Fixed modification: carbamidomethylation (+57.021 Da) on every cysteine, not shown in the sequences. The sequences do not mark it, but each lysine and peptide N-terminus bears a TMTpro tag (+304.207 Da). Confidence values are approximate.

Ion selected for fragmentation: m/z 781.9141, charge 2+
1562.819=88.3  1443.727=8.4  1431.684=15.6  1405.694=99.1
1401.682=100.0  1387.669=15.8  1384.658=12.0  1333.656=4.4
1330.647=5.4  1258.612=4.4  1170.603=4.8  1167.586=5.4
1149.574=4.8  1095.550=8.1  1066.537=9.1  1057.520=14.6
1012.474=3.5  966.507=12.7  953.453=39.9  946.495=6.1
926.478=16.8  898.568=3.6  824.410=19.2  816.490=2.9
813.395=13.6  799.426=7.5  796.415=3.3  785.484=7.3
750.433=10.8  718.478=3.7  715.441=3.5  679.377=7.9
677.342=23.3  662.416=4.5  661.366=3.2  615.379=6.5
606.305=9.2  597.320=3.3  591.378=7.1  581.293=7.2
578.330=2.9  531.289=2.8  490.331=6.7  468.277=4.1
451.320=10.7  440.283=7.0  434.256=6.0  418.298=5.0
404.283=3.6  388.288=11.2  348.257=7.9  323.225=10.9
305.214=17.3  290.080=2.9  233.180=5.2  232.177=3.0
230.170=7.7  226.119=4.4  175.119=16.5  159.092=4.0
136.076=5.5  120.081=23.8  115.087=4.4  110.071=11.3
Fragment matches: 175.119 [y1] | 750.433 [y6] | 966.507 [y8] | 1095.550 [y9] | 468.277 [b1] | 597.320 [b2] | 813.395 [b4] | 926.478 [b5] | 1057.520 [b6] | 1170.603 [b7] | 440.283 [a1] | 1562.819 [parent] | 120.081 [imm. F] | 136.076 [imm. Y] | 305.214 [tag ion]
Putative peptide: YESELMIFAR (high)
Modified residues: only the fixed ones
Molecular formula: C65[13C]7H112N14[15N]2O20S
Monoisotopic mass: 1561.8135 Da
Mass error: +0.1 ppm
Explained intensity: 30%
Bond coverage: 7 of 9
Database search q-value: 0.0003
Residues whose order the peaks leave open: S3-E4, F8-A9

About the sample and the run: Derived from Rattus norvegicus. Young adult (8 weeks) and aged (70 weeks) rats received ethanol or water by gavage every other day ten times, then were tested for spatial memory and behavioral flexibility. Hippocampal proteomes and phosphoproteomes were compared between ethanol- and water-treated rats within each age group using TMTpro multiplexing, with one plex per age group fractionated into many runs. Conditions of this sample: material: hippocampus; time: aged (70 weeks old at start); tmt mix: ethanol gavage and water gavage rats; fraction: 2. The peptides result from digestion with trypsin. Instrument: Q Exactive HF.